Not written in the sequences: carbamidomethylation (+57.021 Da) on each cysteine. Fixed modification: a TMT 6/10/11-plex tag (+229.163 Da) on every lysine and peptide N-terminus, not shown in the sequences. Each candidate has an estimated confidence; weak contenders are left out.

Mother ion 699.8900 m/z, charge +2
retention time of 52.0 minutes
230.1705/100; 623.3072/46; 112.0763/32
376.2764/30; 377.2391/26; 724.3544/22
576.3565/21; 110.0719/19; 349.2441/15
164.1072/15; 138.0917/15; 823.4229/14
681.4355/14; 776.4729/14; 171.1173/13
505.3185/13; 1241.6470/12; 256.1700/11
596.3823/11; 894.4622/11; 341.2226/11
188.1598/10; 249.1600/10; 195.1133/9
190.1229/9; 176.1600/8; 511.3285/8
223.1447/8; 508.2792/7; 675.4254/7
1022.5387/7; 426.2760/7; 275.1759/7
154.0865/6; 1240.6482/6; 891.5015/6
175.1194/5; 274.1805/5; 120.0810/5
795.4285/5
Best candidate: FMDTVAEK
Estimated probability: 99%
Alternative assignments: none close
Precursor mass error: +1.7 ppm | From protein: Clusterin (Clu, Q06890) | Location: 429-436 | Species: Mus musculus | Neutral mass: 1397.765 Da
Annotation:
| m/z | ion |
|---|---|
| 230.1705 | whole tag |
| 623.3072 | b(3) |
| 376.2764 | y(1) |
| 377.2391 | b(1) |
| 724.3544 | b(4) |
| 576.3565 | y(3) |
| 349.2441 | a(1) |
| 823.4229 | b(5) |
| 776.4729 | y(5) |
| 505.3185 | y(2) |
| 894.4622 | b(6) |
| 508.2792 | b(2) |
| 675.4254 | y(4) |
| 1022.5387 | y(7) |
| 891.5015 | y(6) |
| 120.0810 | imm. F |
| 795.4285 | a(5) |

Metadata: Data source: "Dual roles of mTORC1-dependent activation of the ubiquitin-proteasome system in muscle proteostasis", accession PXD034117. Sample organism: Mus musculus. Experimental condition: material: skeletal muscle. The digest was prepared with trypsin. Data were collected on Q Exactive HF.